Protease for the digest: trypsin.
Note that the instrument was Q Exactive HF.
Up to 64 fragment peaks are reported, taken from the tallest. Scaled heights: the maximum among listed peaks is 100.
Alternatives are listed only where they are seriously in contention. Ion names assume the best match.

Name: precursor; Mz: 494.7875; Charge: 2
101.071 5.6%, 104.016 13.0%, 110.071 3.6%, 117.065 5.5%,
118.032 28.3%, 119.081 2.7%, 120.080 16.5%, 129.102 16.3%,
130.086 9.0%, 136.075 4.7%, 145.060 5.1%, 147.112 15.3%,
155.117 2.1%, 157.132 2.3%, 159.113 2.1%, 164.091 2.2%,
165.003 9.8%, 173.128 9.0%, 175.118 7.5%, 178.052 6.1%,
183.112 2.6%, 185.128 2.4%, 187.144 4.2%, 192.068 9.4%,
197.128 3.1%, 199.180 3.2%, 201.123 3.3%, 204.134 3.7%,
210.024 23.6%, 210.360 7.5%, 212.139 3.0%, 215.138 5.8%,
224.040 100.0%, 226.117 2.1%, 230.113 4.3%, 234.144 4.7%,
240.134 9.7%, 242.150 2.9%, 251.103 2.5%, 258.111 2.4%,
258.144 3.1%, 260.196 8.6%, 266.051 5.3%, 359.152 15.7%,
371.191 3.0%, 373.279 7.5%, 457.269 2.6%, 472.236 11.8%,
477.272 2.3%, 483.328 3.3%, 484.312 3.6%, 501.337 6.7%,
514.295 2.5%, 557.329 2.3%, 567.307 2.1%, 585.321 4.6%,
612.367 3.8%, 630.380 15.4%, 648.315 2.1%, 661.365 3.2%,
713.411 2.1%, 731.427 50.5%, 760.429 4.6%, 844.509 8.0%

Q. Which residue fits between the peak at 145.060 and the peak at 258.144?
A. Observed 113.084, residue mass 113.084, matched to leucine or isoleucine (L/I).

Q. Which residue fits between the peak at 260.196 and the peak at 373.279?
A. Difference 113.083, in line with leucine or isoleucine (L/I) (residue mass 113.084).

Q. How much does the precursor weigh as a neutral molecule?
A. In daltons, 987.560, from (m/z − 1.00728) × 2.

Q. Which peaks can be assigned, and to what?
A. {"y1 +K": 147.112, "y2 +L": 260.196, "y3 +L": 373.279, "y4 +Q": 501.337, "y5 +E": 630.380, "y6 +T": 731.427, "y7 +I": 844.509, "b2 +GS": 145.060, "b3 +I": 258.144, "y1-H2O": 129.102, "y1-NH3": 130.086, "y4-H2O": 483.328, "y4-NH3": 484.312, "y5-H2O": 612.367, "y6-H2O": 713.411, "y8-H2O++": 457.269, "b3-H2O": 240.134, "a2": 117.065, "int TEQ": 359.152, "int EQL": 371.191, "int ITEQ": 472.236, "imm Q": 101.071}

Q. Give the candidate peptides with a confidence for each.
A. GSITEQLLK
Match confidence: 99%
Runners-up: none close

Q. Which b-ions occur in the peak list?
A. b2 and b3.

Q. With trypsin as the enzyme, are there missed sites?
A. There are none.

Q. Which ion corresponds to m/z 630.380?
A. The peak at m/z 630.380 is the ion y5, which here means the last 5 residues (EQLLK), charge 1+.

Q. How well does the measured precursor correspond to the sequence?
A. Theoretical m/z 494.7873; mass error +0.4 ppm.